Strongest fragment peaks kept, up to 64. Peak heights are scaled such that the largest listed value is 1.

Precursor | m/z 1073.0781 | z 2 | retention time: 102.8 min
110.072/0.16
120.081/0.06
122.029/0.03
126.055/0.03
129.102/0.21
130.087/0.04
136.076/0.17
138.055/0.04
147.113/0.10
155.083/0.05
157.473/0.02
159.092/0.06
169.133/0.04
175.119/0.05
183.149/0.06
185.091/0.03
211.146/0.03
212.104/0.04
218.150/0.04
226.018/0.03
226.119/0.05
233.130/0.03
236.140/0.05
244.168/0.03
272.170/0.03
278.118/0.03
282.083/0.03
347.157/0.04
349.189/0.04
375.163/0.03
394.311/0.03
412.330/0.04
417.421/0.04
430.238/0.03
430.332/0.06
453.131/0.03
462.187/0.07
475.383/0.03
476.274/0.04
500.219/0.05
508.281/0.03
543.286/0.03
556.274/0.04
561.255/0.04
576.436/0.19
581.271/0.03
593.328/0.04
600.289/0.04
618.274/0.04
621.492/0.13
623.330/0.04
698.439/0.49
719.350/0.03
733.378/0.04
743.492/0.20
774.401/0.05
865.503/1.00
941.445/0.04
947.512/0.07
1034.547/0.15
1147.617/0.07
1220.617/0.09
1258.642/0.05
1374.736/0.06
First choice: LDLDSNLVQLSPNLFSELK 90%
Cleavages seen: 7 of 18; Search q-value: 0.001; From protein: Insulin-like growth factor-binding protein complex acid labile subunit (LOC100577163, A0A7M7M5Q4); Protein positions: 151-169; Species: Apis mellifera; Order taken from the database: L1-L7, V8-Q9, P12-L14, S16-L18
Assigned peaks: immonium F 120.081, y1-H2O 129.102, y1-NH3 130.087, y1 147.113, y4 476.274, y5 623.330, y8 947.512, y9 1034.547, y10 1147.617, y11-NH3 1258.642, y12 1374.736

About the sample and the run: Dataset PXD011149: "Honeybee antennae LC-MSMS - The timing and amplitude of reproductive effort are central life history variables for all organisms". The biological source of the sample is Apis mellifera. Nurse bee antennae homogenized in liquid nitrogen, urea/thiourea/CHAPS lysis, trypsin digestion, high pH reversed-phase fractionation into 7 fractions; nano-LC-MS/MS on Q Exactive HF with EASY-nLC 1200; label-free quantification in PEAKS. Peptides were produced with trypsin as the protease.